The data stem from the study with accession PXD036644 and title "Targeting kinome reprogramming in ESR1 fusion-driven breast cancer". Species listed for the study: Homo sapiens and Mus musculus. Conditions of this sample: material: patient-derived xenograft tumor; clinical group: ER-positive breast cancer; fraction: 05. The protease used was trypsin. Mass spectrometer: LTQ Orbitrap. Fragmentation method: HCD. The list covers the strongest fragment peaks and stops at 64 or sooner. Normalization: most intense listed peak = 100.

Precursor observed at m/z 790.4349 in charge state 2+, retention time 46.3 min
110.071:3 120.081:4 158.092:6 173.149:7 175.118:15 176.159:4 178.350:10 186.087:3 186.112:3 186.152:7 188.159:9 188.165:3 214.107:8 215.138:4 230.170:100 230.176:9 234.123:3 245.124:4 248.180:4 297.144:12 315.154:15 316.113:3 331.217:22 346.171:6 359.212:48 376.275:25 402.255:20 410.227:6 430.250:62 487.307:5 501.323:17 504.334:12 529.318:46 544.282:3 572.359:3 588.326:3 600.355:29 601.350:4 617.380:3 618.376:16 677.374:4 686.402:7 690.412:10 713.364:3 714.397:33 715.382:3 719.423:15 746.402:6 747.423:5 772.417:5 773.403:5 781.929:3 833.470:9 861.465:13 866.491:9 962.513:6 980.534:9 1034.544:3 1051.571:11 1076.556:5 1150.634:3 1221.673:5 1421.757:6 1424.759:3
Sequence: (+229.16)-EAVANFTNQK(+229.16)
ID confidence: 90%
Alternative assignments: none
Mods: a TMT 6/10/11-plex tag on the N-terminus and a TMT 6/10/11-plex tag on K10; Monoisotopic mass: 1578.8772 Da; Bonds covered: 9 of 9; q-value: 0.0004; From protein: BMP-2-inducible protein kinase (Bmp2k, Q91Z96); Protein positions: 591-600; Neutral mass: 1578.855 Da; Residues whose order the peaks leave open: none
Peak annotations:
- imm(F), 120.081
- internal-AN-CO, 158.092
- internal-AN, 186.087
- whole tag, 230.170
- a1+, 331.217
- b1+, 359.212
- y1+, 376.275
- a2+, 402.255
- b2+, 430.250
- y2-NH3+, 487.307
- a3+, 501.323
- y2+, 504.334
- b3+, 529.318
- a4+, 572.359
- b4+, 600.355
- y3-NH3+, 601.350
- y3+, 618.376
- a5+, 686.402
- b5+, 714.397
- y4+, 719.423
- precursor-NH3++, 781.929
- a6+, 833.470
- b6+, 861.465
- y5+, 866.491
- b7+, 962.513
- y6+, 980.534
- y7-NH3+, 1034.544
- y7+, 1051.571
- b8+, 1076.556
- y8+, 1150.634
- y9+, 1221.673